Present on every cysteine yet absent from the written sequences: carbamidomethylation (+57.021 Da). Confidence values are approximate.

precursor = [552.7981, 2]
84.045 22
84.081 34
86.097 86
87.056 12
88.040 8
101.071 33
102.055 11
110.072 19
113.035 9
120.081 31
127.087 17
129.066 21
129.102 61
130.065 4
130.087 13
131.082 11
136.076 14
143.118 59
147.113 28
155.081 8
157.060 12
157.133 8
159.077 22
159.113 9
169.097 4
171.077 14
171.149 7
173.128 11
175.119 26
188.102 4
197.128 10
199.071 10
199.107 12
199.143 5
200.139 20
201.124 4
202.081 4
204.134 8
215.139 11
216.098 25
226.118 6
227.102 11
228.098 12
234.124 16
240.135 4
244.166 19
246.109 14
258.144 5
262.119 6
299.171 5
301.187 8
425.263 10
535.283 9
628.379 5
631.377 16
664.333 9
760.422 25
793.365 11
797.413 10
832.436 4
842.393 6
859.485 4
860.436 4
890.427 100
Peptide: TGSVEAQTALK
Assignment confidence: 0.99
PTMs: none
Organism: Mus musculus
Neutral mass: 1103.582 Da
Residues whose order the peaks leave open: T1-G2, A6-L10
Assigned peaks: 84.05 (Imm-E-H2O), 84.08 (Imm-K-NH3), 86.10 (Imm-L/I), 101.07 (Imm-Q), 102.06 (Imm-E), 129.10 (y1-H2O), 130.09 (y1-NH3), 131.08 (a2), 147.11 (y1), 159.08 (b2), 228.10 (b3-H2O), 246.11 (b3), 631.38 (y6), 760.42 (y7), 859.49 (y8)

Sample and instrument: The origin of the sample is Mus musculus. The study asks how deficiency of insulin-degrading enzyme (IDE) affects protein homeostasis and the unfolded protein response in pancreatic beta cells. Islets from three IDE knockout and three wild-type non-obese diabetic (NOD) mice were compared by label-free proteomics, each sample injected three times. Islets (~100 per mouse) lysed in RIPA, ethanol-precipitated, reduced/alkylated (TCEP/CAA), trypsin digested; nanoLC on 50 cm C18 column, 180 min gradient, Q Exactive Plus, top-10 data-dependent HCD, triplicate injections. Sample details: strain: NOD; material: pancreatic islets. Digested with trypsin. Note that fragments of known charge are reported as if singly charged.